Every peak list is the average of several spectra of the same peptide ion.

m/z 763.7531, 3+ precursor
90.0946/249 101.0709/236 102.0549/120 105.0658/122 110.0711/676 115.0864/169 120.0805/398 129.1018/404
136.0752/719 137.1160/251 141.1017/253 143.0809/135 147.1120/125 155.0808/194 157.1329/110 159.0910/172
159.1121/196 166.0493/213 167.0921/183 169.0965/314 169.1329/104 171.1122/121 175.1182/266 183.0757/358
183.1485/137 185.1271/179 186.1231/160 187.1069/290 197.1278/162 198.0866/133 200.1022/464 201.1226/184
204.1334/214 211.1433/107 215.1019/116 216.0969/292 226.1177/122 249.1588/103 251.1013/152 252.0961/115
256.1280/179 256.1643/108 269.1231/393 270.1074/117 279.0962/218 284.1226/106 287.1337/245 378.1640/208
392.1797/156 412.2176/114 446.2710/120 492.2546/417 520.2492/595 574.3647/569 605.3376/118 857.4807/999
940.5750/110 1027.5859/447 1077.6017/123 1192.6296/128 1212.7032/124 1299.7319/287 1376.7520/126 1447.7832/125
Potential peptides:
- AQSVVDYLISK[Carboxymethyl]GIPADKISAR [90%]
Mods: carboxymethylation on K11; Order not shown by the fragments: A1-Q2, V4-K11, G12-I13, P14-D16, I18-A20
Interpreted peaks:
y_8	857.4807
immonium Y	136.0752
y_5	574.3647
b_2	200.1022
y_10	1027.5859
b_3-18	269.1231
b_2-17	183.0757
y_1	175.1182
b_3	287.1337
immonium Q	101.0709
internal VDY	378.1640
internal DYL	392.1797
y_4	446.2710
b_3-17	270.1074
internal PADK	412.2176
internal PAD	284.1226

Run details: The analysed material came from Escherichia coli. Fragmentation was done with HCD.